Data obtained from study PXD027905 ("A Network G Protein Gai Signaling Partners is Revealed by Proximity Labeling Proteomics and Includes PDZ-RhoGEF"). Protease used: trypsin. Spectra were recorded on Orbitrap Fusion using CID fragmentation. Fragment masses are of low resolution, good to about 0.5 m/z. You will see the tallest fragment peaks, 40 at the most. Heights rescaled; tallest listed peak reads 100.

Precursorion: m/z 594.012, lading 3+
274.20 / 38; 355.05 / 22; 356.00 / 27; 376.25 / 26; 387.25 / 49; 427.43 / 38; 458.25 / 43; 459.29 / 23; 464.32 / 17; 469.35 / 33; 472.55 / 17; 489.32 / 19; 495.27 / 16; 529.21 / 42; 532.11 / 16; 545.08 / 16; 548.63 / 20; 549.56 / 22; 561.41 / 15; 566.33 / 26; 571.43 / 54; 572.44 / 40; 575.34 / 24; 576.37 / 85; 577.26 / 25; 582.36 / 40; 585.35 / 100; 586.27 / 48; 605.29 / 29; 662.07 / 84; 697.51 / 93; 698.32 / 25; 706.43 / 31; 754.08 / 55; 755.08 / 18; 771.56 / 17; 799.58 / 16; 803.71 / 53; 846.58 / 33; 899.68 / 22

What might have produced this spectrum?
{"[+229.1629]-YAEIFQDLLALVR": "firm, 99%"}

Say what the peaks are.
y2 274.20, y3 387.25, y4 458.25, b2 or y8++ 464.32, y5 571.43, b3-H2O 575.34, b8++ 605.29, b9++ 662.07, b10++ 697.51, b4 706.43, b11++ 754.08, y7 799.58, b12++ 803.71